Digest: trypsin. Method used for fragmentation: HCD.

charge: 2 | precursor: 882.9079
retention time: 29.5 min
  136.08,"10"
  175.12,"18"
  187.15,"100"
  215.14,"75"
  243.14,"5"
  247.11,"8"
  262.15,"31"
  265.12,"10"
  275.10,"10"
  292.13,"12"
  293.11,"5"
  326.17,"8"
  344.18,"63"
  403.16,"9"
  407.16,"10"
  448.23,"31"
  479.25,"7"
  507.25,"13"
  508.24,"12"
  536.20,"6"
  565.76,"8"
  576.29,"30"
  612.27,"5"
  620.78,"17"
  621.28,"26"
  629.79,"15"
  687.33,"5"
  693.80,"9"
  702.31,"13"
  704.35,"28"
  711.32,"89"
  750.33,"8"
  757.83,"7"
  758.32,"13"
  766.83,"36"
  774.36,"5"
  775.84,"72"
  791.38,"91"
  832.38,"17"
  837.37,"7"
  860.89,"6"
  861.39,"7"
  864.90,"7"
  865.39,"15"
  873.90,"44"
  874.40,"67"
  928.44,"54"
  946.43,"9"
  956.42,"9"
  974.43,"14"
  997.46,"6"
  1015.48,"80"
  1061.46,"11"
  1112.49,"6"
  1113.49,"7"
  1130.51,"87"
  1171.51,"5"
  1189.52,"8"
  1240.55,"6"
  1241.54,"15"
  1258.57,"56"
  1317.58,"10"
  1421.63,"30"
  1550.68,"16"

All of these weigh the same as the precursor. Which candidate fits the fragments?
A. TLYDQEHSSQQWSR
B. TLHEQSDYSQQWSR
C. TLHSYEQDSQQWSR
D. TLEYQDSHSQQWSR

Option D. Count of matched b and y ions: 18 for A, 14 for B, 14 for C and 27 for D.

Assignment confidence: 99%
Assignments:
136.08,imm(Y)
175.12,y1
187.15,a2
215.14,b2
243.14,internal LE
262.15,y2
265.12,internal EY-28
275.10,internal EY-18
292.13,internal YQ
293.11,internal EY
326.17,b3-18
344.18,b3
407.16,internal YQD
448.23,y3
479.25,a4
507.25,b4
508.24,y8^2
536.20,internal EYQD
565.76,y9^2
576.29,y4
620.78,y10-18^2
621.28,y10-17^2
629.79,y10^2
687.33,y5-17
702.31,y11-18^2
704.35,y5
711.32,y11^2
750.33,b6
766.83,y12-18^2
774.36,y6-17
775.84,y12^2
791.38,y6
832.38,y13^2
837.37,b7
873.90,p-18^2
874.40,p-17^2
928.44,y7
946.43,a8
956.42,b8-18
974.43,b8
997.46,y8-18
1015.48,y8
1061.46,b9
1112.49,y9-18
1113.49,y9-18 13C
1130.51,y9
1171.51,b10-18
1189.52,b10
1240.55,y10-18
1241.54,y10-17
1258.57,y10
1317.58,b11
1421.63,y11
1550.68,y12